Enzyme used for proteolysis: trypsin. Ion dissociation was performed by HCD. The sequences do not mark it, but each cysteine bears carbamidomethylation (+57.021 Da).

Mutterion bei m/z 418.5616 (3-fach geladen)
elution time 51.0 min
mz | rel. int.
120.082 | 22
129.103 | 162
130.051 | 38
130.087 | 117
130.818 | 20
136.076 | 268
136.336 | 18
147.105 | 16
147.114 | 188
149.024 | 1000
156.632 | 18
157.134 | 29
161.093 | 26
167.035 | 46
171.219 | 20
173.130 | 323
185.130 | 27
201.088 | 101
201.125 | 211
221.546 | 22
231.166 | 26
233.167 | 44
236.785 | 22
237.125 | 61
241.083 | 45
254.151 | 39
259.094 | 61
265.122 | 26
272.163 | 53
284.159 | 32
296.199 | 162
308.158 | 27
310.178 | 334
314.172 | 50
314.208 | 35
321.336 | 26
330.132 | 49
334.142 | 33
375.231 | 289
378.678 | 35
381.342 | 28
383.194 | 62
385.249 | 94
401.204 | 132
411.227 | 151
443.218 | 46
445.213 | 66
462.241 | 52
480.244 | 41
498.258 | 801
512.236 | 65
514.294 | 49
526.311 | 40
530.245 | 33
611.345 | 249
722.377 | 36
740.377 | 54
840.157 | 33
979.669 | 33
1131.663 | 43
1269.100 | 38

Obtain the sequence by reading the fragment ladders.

From precursor m/z 418.5616 and charge 3+, the neutral mass comes to 1252.663 Da.

For the y series, read from the C-terminus and start from water plus a proton (19.018):
y1 147.114: +128.096 = K
y2 310.178: +163.064 = Y
y3 411.227: +101.049 = T
y4 498.258: +87.031 = S
y5 611.345: +113.087 = L/I
Last y -> MH+ (whole peptide): 642.33 = a gap of unknown composition

b ladder, starting at 1.007 for a proton, read from the N-terminus:
b2 201.125: +200.118 = a mass that would fit L/I + S, or T + V
b3 314.208: +113.083 = L/I
b4 385.249: +71.041 = A
b5 514.294: +129.045 = E

From b 514.294, y 611.345 and the neutral mass: 129.04 = E

The steps fix [200.118]LAEELSTYK, where a mass stands for residues that they leave open. Mass does not tell L from I, so L stands for either.

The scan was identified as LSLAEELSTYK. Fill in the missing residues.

The gap of 200.118 is LS, calculated 200.116.
Its calculated mass is 1252.655 Da, and the precursor gives 1252.663.

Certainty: firm, 99%
Assigned peaks: 147.11 -> y1, 310.18 -> y2, 411.23 -> y3, 498.26 -> y4, 611.35 -> y5, 201.13 -> b2, 314.21 -> b3, 385.25 -> b4, 514.29 -> b5, 129.10 -> y1-H2O, 130.09 -> y1-NH3, 480.24 -> y4-H2O, 722.38 -> y6-H2O, 296.20 -> b3-H2O, 173.13 -> a2, 157.13 -> internal LA-CO, 185.13 -> internal LA, 201.09 -> internal AE, 237.13 -> internal TY-CO, 241.08 -> internal EE-H2O, 254.15 -> internal SLA-H2O, 259.09 -> internal EE, 265.12 -> internal TY, 272.16 -> internal SLA, 314.17 -> internal LAE, 330.13 -> internal AEE, 401.20 -> internal SLAE, 443.22 -> internal LAEE, 136.08 -> immonium Y